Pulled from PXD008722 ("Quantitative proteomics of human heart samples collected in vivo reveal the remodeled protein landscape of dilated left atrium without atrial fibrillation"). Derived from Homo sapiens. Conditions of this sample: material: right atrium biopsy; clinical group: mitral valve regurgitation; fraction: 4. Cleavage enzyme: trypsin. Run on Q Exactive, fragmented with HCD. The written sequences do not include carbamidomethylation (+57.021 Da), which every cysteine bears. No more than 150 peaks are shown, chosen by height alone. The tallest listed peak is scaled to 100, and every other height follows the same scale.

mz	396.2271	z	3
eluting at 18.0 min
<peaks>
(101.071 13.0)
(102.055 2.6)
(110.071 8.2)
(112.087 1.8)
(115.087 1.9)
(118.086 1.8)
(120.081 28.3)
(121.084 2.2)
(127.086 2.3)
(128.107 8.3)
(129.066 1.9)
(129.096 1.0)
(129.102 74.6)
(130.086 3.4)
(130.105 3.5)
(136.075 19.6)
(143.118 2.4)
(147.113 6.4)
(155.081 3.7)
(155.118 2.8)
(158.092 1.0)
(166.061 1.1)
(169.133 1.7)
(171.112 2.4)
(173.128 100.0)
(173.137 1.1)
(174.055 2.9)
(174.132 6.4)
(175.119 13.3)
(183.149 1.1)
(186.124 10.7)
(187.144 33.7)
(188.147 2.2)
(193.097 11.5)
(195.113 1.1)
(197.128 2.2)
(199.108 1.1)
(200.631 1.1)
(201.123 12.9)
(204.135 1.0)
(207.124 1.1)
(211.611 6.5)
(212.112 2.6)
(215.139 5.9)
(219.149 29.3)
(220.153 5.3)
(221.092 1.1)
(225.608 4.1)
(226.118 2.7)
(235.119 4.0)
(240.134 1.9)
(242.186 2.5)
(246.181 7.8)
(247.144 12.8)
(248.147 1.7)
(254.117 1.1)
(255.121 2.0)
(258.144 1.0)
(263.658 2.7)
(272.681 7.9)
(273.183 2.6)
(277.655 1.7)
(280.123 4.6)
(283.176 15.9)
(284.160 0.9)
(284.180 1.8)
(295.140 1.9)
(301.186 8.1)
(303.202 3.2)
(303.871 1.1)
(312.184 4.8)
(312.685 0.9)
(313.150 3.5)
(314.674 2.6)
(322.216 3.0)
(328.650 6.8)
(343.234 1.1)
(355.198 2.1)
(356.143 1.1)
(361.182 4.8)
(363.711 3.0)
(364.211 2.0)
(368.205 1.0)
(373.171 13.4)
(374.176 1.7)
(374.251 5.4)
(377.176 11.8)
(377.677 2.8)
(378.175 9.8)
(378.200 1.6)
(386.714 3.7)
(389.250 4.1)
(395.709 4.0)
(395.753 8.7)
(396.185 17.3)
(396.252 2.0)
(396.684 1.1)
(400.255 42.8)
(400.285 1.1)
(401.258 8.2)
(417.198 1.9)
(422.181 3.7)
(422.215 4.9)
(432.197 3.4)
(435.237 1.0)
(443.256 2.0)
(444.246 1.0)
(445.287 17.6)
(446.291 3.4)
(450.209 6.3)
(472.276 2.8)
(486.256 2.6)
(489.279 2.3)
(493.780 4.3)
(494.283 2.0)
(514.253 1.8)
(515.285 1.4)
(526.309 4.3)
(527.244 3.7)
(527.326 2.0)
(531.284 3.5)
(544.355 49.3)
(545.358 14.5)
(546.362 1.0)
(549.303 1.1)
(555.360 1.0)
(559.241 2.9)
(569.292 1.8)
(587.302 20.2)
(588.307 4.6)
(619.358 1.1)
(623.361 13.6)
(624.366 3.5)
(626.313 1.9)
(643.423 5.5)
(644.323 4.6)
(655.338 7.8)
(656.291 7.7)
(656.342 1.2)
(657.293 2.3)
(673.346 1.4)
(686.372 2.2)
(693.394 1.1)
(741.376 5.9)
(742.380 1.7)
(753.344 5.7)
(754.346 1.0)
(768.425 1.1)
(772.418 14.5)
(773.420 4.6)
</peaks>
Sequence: TVTLKEDPGKV
P(correct): 0.99
Mods: none
Molecular formula: C52H91N13O18
Bonds covered: 9 of 10
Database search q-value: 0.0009
Taxon: Homo sapiens
Order not fixed by the main ion series: T1-V2
Peak annotations: E immonium 102.055 | y1 118.086 | a2 173.128 | a2 13C 174.132 | y4^2 200.631 | b2 201.123 | y2 246.181 | y5^2 258.144 | internal PGK 283.176 | b3-18 284.160 | internal PGK 13C 284.180 | y3 303.202 | internal TLK 343.234 | internal KED 373.171 | internal KED 13C 374.176 | y7-17^2 378.200 | y7^2 386.714 | y4 400.255 | y4 13C 401.258 | y8^2 443.256 | internal TLKE 472.276 | internal LKED 486.256 | y9^2 493.780 | y9^2 13C 494.283 | y5 515.285 | y6-18 626.313 | y6 644.323 | y7 772.418 | y7 13C 773.420